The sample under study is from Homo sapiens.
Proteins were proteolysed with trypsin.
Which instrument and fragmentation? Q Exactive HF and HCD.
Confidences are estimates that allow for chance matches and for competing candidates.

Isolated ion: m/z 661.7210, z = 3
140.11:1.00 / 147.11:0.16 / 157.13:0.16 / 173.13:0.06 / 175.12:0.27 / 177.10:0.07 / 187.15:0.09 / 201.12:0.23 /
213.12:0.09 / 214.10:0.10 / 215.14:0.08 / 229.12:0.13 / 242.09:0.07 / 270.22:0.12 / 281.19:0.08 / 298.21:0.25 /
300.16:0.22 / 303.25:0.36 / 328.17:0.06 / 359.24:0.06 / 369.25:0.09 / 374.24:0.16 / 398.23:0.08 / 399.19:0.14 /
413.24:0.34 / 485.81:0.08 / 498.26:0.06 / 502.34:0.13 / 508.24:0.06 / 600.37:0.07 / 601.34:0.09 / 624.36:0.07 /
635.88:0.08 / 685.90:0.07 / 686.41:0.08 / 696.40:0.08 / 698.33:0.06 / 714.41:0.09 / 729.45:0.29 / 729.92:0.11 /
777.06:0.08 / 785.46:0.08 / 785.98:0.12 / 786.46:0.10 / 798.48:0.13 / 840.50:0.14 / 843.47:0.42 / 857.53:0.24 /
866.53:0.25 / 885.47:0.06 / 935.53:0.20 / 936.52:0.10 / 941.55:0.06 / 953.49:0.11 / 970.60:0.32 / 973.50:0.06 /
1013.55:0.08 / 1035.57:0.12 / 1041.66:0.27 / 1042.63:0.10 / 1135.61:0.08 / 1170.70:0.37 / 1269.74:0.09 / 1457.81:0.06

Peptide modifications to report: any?
Yes. Modification(s): propionylation on K2.

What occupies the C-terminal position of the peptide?
Lysine (K).

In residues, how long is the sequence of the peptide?
It contains 17 residues.

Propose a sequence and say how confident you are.
IK(prop)DLSTVEALQNLKNLK, 0.90

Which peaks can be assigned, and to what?
843.47 (y15²⁺), 1170.70 (y10), 413.24 (b3), 970.60 (y8), 729.45 (y6), 1041.66 (y9), 298.21 (b2), 857.53 (y7), 201.12 (LS internal), 300.16 (K(prop)D internal), 935.53 (y16²⁺), 374.24 (y3), 147.11 (y1), 840.50 (y7-NH3), 229.12 (DL internal), 502.34 (y4), 270.22 (a2), 785.98 (y14²⁺), 714.41 (b6), 1269.74 (y11), 1013.55 (b9), 281.19 (b2-NH3), 485.81 (y8²⁺), 398.23 (b7-H2O²⁺), 696.40 (b6-H2O), 686.41 (a6), 685.90 (y12²⁺), 1457.81 (y13), 173.13 (LS-CO internal)

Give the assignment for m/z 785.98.
Ion: y14²⁺. m/z: 785.98. Corresponds to the last 14 residues (LSTVEALQNLKNLK), charge 2+.

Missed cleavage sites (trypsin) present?
The count is 1, after K14.